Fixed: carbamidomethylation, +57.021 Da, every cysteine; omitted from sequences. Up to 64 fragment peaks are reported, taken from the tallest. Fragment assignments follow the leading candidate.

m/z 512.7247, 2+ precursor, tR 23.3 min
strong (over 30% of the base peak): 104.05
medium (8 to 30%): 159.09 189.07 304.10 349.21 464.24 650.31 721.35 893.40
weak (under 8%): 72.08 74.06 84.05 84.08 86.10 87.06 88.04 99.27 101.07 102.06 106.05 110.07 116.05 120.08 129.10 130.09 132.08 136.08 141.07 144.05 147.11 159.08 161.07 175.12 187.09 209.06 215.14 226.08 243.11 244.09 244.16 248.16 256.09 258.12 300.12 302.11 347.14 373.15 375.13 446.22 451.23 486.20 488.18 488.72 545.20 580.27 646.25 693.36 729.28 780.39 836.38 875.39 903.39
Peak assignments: 147.11 -> y1 +K, 248.16 -> y2 +T, 349.21 -> y3 +T, 464.24 -> y4 +D, 650.31 -> y5 +W, 721.35 -> y6 +A, 836.38 -> y7 +D, 893.40 -> y8 +G, 189.07 -> b2 +MG, 304.10 -> b3 +D, 375.13 -> b4 +A, 129.10 -> y1-H2O, 130.09 -> y1-NH3, 446.22 -> y4-H2O, 875.39 -> y8-H2O, 161.07 -> a2, 347.14 -> a4, 244.09 -> internal GDA, 258.12 -> internal AW, 302.11 -> internal WD, 373.15 -> internal DAW, 488.18 -> internal DAWD, 74.06 -> imm. T, 84.08 -> imm. K-NH3, 88.04 -> imm. D, 104.05 -> imm. M, 159.09 -> imm. W
Candidates:
#1 MGDAWDTTK, 99%
PTMs: none
Calculated mass: 1023.4331 Da
Mass error: +1.7 ppm

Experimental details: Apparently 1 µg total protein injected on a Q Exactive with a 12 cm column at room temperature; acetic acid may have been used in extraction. Proteolysis: trypsin. The peptide ions were fragmented by HCD.